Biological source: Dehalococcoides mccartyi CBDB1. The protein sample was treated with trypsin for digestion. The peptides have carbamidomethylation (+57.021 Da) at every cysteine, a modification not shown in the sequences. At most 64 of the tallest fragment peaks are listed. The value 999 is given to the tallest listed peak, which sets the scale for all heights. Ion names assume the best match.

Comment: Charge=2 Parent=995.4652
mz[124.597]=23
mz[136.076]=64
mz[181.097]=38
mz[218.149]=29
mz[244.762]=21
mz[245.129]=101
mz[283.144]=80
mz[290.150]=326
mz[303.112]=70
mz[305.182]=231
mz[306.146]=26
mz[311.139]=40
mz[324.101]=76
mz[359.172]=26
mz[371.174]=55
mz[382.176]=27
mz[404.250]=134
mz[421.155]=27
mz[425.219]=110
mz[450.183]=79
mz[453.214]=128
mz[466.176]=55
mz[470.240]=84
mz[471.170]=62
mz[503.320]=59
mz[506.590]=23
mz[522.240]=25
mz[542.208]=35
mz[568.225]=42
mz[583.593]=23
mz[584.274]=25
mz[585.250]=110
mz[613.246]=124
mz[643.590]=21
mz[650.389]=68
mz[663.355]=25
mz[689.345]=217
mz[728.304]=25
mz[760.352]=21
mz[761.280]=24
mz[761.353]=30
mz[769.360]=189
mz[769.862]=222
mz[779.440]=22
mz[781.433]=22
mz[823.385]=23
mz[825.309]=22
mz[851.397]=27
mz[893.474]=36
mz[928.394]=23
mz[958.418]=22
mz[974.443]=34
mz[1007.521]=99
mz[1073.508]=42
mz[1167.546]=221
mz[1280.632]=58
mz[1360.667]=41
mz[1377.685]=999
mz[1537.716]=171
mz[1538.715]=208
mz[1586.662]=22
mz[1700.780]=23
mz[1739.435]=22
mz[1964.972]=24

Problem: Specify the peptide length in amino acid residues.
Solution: 17 residues long.

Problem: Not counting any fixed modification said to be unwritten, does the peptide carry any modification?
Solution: None to report.

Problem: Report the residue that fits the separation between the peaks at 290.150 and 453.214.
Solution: A difference of 163.064 is observed; it matches tyrosine (Y), residue mass 163.063.

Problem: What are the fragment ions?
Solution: 218.149: y2; 305.182: y3; 404.250: y4; 503.320: y5; 650.389: y6; 893.474: y8; 1007.521: y9; 1167.546: y10; 584.274: y10++; 1280.632: y11; 1377.685: y12; 689.345: y12++; 1537.716: y13; 769.360: y13++; 1700.780: y14; 290.150: b3; 453.214: b4; 613.246: b5; 823.385: b7; 1360.667: y12-NH3; 760.352: y13-H2O++; 425.219: a4; 585.250: a5; 283.144: int(FY-CO); 311.139: int(FY); 324.101: int(YC); 371.174: int(CPI); 382.176: int(AFY); 421.155: int(YCP); 471.170: int(FYC); 542.208: int(AFYC); 568.225: int(FYCP); 728.304: int(PICNNE); 136.076: immonium Y; 769.862: y13++ isotope; 1538.715: y13 isotope

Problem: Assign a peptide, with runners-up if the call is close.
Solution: {"AAFYCPICNNEFVVSAK": 0.99}

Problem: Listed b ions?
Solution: b3, b4, b5 and b7.

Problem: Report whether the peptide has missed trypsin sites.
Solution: No, none.

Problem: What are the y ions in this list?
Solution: y2, y3, y4, y5, y6, y8, y9, y10, y11, y12, y13 and y14.

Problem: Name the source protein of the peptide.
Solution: Uncharacterized protein (cbdbA982, A0A916KML8), residues 57 to 73.